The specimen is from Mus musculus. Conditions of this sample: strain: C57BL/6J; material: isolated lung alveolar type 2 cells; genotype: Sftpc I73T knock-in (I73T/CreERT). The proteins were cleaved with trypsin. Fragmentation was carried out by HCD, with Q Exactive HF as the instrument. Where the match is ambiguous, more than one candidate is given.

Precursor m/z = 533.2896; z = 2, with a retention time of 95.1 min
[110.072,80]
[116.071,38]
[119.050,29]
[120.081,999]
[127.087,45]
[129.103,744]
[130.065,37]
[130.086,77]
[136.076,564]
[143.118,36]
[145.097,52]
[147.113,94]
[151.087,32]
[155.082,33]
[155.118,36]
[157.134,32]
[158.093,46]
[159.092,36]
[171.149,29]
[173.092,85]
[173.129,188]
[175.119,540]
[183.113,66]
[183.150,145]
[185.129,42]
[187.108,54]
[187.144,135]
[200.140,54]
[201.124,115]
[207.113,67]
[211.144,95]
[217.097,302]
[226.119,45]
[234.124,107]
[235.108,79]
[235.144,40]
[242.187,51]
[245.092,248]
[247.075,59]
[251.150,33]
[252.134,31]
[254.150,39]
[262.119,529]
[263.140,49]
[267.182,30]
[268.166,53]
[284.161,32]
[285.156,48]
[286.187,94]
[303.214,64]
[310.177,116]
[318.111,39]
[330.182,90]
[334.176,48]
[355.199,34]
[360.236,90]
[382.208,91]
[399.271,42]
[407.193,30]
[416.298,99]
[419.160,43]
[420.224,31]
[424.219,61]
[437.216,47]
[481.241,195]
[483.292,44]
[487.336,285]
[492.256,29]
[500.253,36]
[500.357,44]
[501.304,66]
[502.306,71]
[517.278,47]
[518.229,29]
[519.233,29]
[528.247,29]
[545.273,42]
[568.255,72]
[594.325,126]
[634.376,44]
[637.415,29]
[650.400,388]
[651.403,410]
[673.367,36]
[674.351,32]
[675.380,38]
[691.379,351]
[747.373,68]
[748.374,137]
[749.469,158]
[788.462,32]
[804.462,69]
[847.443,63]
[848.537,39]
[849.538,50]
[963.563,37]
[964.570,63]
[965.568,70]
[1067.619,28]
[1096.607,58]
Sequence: FNLPLGNYK
Confidence in the match: almost certain, 99%
Mods: none
Theoretical neutral mass: 1064.5655 Da
Mass error: -0.8 ppm
Matched intensity: 43%
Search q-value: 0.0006
Protein's organism: Mus musculus
Measured neutral mass: 1064.565 Da
Order taken from the database: F1-N2
Annotated peaks: 120.081 is F immonium, 129.103 is y1-18, 136.076 is Y immonium, 262.119 is b2, 691.379 is y6, 245.092 is b2-17, 481.241 is y4, 594.325 is y5, 310.177 is y2, 234.124 is a2, 147.113 is y1, 382.208 is internal PLGN, 130.086 is y1-17, 804.462 is y7, 424.219 is y3, 268.166 is internal PLG, 285.156 is internal LGN, 545.273 is internal PLGNY, 674.351 is y6-17, 407.193 is y3-17